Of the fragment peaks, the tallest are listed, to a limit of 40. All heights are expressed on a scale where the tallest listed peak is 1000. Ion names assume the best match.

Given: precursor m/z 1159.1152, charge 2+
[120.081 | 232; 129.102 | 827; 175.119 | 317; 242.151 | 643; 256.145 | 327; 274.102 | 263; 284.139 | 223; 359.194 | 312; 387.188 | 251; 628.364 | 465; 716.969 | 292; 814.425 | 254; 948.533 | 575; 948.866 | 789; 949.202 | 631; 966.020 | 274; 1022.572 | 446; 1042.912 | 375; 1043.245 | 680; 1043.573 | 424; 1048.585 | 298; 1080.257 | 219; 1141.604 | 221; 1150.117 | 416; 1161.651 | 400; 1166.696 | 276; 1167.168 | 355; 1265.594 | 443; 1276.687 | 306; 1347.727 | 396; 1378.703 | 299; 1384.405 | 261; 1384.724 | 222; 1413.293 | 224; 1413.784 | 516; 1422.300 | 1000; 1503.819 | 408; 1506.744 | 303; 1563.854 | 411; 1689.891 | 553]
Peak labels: 1689.891: y17, 628.364: b6, 1022.572: y20^2+, 1150.117: parent-H2O^2+, 1503.819: y15, 1161.651: y11, 1347.727: y13, 175.119: y1, 359.194: a4, 1276.687: y12, 1048.585: y10, 966.020: y19^2+, 274.102: b3, 814.425: b8, 387.188: b4, 120.081: imm F
Call: GTDIKLGEGVADLGGLFVLGTER [90%]
Modified residues: none
Chemical formula: C102H169N27O34
Calculated monoisotopic mass: 2316.2325 Da
Precursor mass error: -7.2 ppm
Explained intensity: 35%
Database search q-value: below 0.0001
Source protein: Protein translocase subunit SecA (secA, B2UPV6)
Observed mass: 2316.216 Da
Order not fixed by the main ion series: G1-D3, K5-L6, G7-E8, G9-V10, G14-E22

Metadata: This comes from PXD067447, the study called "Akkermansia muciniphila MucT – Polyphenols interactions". Taxonomy: Akkermansia muciniphila ATCC BAA-835. Conditions of this sample: strain: MucT (ATCC BAA-835); material: cells; medium: basal medium; treatment: vehicle control; time: 21 h. Enzyme used for proteolysis: trypsin. MS2 spectra: HCD, acquired on Orbitrap Exploris 480.